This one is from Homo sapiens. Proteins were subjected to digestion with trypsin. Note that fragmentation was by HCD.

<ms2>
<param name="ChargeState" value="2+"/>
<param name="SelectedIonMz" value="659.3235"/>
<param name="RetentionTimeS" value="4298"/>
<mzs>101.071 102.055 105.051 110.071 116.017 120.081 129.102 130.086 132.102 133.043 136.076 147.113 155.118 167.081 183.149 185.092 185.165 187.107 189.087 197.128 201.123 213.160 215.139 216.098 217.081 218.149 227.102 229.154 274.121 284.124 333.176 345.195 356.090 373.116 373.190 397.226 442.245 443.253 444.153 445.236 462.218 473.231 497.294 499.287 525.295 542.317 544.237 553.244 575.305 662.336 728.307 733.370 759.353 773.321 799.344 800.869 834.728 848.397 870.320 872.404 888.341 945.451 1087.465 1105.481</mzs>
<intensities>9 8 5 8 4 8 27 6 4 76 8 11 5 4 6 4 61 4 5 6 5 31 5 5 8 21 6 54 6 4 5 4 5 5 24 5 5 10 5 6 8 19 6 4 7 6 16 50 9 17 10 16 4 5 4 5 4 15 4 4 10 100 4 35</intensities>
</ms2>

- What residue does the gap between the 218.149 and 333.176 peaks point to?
  The gap is 115.027, which matches aspartate (D), residue mass 115.027.

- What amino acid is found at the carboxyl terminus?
  Lysine, i.e. K.

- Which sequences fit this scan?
  VIC[+57.0215]PDASLEDAK
Posterior probability: 0.99
Could also be: none

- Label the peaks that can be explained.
  945.451 [y9], 133.043 [immonium C(cam)], 185.165 [a2], 553.244 [y10 2+], 1105.481 [y10], 213.160 [b2], 129.102 [y1-H2O], 373.190 [b3], 218.149 [y2], 473.231 [y9 2+], 662.336 [y6], 544.237 [y10-H2O 2+], 733.370 [y7], 848.397 [y8], 147.113 [y1], 575.305 [y5], 462.218 [y4], 102.055 [immonium E], 130.086 [y1-NH3], 274.121 [int IC[+57.0215]], 201.123 [y2-NH3], 373.116 [int C[+57.0215]PD], 444.153 [int C[+57.0215]PDA], 333.176 [y3], 284.124 [int PDA], 345.195 [a3], 1087.465 [y10-H2O]

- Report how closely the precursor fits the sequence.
  The error is +3.2 ppm, given a calculated m/z of 659.3214.

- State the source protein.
  Parkinson disease protein 7 (PARK7, Q99497), residues 51 to 62.

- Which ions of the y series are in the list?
  y1, y2, y3, y4, y5, y6, y7, y8, y9 and y10.

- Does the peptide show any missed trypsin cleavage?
  Zero missed sites.